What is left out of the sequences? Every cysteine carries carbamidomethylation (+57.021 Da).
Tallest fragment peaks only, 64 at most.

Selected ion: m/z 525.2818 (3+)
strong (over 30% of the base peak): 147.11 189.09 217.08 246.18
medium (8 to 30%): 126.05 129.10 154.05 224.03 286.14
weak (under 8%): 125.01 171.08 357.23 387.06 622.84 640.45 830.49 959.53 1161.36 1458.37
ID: SELGDLEDLLKDVK [90%]
Modified residues: none; Elemental formula: C68H116N16O26; Monoisotopic mass: 1572.8247 Da; Mass error: -0.7 ppm; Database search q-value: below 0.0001; Measured neutral mass: 1572.824 Da; Residues the ladder does not order: S1-E2, G4-L6, D8-D12
Assigned peaks:
mz,ion
147.11,y1
246.18,y2
830.49,y7
959.53,y8
622.84,y11 2+
217.08,b2
129.10,y1-H2O
189.09,a2
286.14,internal LGD

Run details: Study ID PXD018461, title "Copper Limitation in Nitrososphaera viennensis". Derived from Nitrososphaera viennensis EN76. The study examines how the soil ammonia-oxidizing archaeon Nitrososphaera viennensis responds to copper limitation induced by the chelator TETA. Transcriptomics compared copper-limited and copper-replete cultures. Proteomics covered only two copper-limited cultures harvested on day 13, with no control proteomes. Recorded for this sample: strain: EN76; material: cells; treatment: copper limitation (TETA chelator); time: 13 days; extract: TRIzol protein extract. Proteolytic enzyme: trypsin. For these measurements the instrument was Q Exactive Plus. These are deconvoluted peaks, so an ion of higher charge, the precursor included, can appear at its 1+ m/z.